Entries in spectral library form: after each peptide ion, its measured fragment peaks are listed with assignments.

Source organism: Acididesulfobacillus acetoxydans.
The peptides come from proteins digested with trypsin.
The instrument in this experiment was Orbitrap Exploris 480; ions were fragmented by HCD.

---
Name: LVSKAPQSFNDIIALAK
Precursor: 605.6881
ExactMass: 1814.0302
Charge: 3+
msms:
  101.072: 7  # immonium Q
  120.081: 48  # immonium F
  129.103: 44  # y1-H2O
  130.088: 5  # y1-NH3
  136.076: 25
  143.120: 5
  147.114: 13  # y1
  175.120: 10
  185.132: 6
  185.166: 100  # a2
  200.141: 7  # y2-H2O
  207.115: 5
  213.161: 30  # b2
  215.140: 4
  216.136: 13  # internal SK
  218.150: 16  # y2
  226.120: 10  # internal PQ
  249.162: 7
  269.162: 7  # internal SKA-H2O
  287.174: 8  # internal SKA
  331.235: 7  # y3
  368.234: 6
  386.244: 8  # internal VSKA
  402.272: 19  # y4
  413.240: 5  # internal DIIA
  481.316: 5  # b5-H2O
  484.283: 5
  486.281: 5
  499.326: 7  # b5
  512.282: 8
  515.359: 27  # y5
  527.289: 5
  588.298: 6
  588.852: 5
  599.313: 14
  600.326: 5
  601.833: 5  # y11-NH3²⁺
  602.139: 4
  610.334: 4  # y11²⁺
  628.442: 11  # y6
  649.858: 6  # y12-H2O²⁺
  650.351: 11  # y12-NH3²⁺
  650.866: 6
  658.867: 32  # y12²⁺
  685.884: 6  # y13-NH3²⁺
  693.037: 4
  694.380: 7  # y13²⁺
  694.890: 9
  743.477: 17  # y7
  784.926: 5
  792.943: 7  # y15-H2O²⁺
  793.449: 12  # b8-H2O
  801.953: 28  # y15²⁺
  811.473: 9  # b8
  842.446: 7
  842.961: 7  # y16-NH3²⁺
  857.514: 32  # y8
  899.497: 5
  975.458: 5
  992.020: 6
  1004.587: 9  # y9
  1091.619: 19  # y10
  1219.665: 5  # y11
  1316.738: 29  # y12
Estimated confidence: near certain

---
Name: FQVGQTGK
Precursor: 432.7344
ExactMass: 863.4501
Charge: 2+
msms:
  101.071: 1  # immonium Q
  120.081: 100  # immonium F
  129.103: 3  # y1-H2O
  131.050: 3
  147.114: 2  # y1
  165.103: 40
  183.114: 2
  186.090: 4  # internal GQ
  186.123: 1  # y2-H2O
  204.135: 8  # y2
  211.109: 2
  231.115: 1
  242.082: 5
  248.141: 2  # a2
  259.109: 12  # b2-NH3
  276.136: 35  # b2
  285.156: 4  # internal QVG
  287.136: 2  # internal GQT
  287.172: 1  # y3-H2O
  305.184: 19  # y3
  350.195: 11  # y7-H2O²⁺
  359.203: 1  # y7²⁺
  368.194: 2
  375.205: 1  # b3
  386.205: 3  # internal VGQT
  396.191: 2
  415.226: 3
  415.708: 2
  416.216: 3  # y4-NH3
  424.220: 3  # precursor-NH3²⁺
  443.232: 1
  455.226: 1
  472.253: 2  # y5-H2O
  473.237: 2  # y5-NH3
  479.228: 1
  490.264: 38  # y5
  553.310: 1
  571.324: 5  # y6-H2O
  572.310: 3  # y6-NH3
  589.333: 82  # y6
  682.356: 2
  683.340: 1
  699.390: 3
  700.208: 1
  700.366: 31  # y7-NH3
  717.393: 8  # y7
Estimated confidence: near certain

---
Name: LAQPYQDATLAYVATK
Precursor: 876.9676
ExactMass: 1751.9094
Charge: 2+
msms:
  101.072: 80  # immonium Q
  105.239: 3
  110.072: 3
  127.357: 3
  129.103: 7  # y1-H2O
  131.517: 3
  136.076: 16  # immonium Y
  137.925: 3
  147.114: 9  # y1
  157.134: 17  # a2
  157.150: 3
  160.089: 3
  181.100: 4
  185.130: 26  # b2
  200.104: 7  # internal AQ
  202.156: 6
  209.093: 3
  233.130: 22  # internal PY-CO
  235.986: 3
  248.163: 9  # y2
  261.124: 15  # internal PY
  292.132: 5  # internal YQ
  297.697: 3
  313.189: 26  # b3
  319.200: 22  # y3
  389.183: 20  # internal QPY
  390.192: 3
  418.267: 14  # y4
  504.216: 13
  573.303: 4  # b5
  575.253: 8  # internal PYQDA
  581.332: 17  # y5
  581.812: 6  # y11-H2O²⁺
  582.327: 5
  590.826: 4
  615.240: 6
  635.316: 3
  652.370: 22  # y6
  676.299: 3  # internal PYQDAT
  711.870: 4  # y13-H2O²⁺
  712.361: 6  # y13-NH3²⁺
  720.877: 72  # y13²⁺
  765.454: 19  # y7
  771.377: 4
  775.900: 39  # y14-H2O²⁺
  784.924: 3
  789.378: 3
  860.425: 11
  866.508: 19  # y8
  867.500: 7
  867.975: 3
  937.540: 25  # y9
  959.476: 4
  970.468: 5  # b9-H2O
  1005.482: 4
  1023.489: 9
  1040.555: 3
  1052.567: 39  # y10
  1108.107: 3
  1122.549: 6
  1163.599: 12  # y11-NH3
  1180.628: 31  # y11
  1343.676: 20
  1440.750: 100  # y13
Estimated confidence: near certain